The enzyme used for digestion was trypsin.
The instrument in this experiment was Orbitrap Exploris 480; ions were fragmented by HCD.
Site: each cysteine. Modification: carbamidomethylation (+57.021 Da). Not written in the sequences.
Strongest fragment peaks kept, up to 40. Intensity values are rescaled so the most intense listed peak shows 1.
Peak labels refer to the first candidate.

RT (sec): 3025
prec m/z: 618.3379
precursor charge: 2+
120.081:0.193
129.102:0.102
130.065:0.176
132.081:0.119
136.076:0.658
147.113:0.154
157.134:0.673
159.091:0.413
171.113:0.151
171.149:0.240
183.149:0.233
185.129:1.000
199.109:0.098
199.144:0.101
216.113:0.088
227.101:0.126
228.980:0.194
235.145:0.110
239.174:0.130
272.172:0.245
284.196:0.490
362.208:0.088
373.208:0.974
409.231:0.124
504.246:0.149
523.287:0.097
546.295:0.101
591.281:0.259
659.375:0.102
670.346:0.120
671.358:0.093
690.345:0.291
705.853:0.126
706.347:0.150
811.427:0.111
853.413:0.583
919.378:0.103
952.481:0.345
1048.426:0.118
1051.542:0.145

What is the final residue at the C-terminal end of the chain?
Residue: lysine (K).

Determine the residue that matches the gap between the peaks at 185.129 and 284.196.
Spacing 99.067 -> valine (V), residue mass 99.068.

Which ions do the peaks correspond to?
129.102 (y1-H2O) | 136.076 (imm Y) | 147.113 (y1) | 157.134 (a2) | 171.149 (VV-CO internal) | 185.129 (b2) | 199.109 (PE-CO internal) | 199.144 (VV internal) | 227.101 (PE internal) | 284.196 (b3) | 362.208 (VVY internal) | 373.208 (y3) | 504.246 (y4) | 591.281 (y5) | 690.345 (y6) | 853.413 (y7) | 952.481 (y8) | 1051.542 (y9)

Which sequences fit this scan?
  ALVVYVSMPEK (0.99)

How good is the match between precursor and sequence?
m/z (calc) = 618.3388; error = -1.5 ppm.

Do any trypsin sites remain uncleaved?
No missed sites.

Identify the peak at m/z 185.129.
The signal at m/z 185.129 is annotated b2: the first 2 residues (AL), charge 1+.

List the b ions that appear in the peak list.
b2 and b3.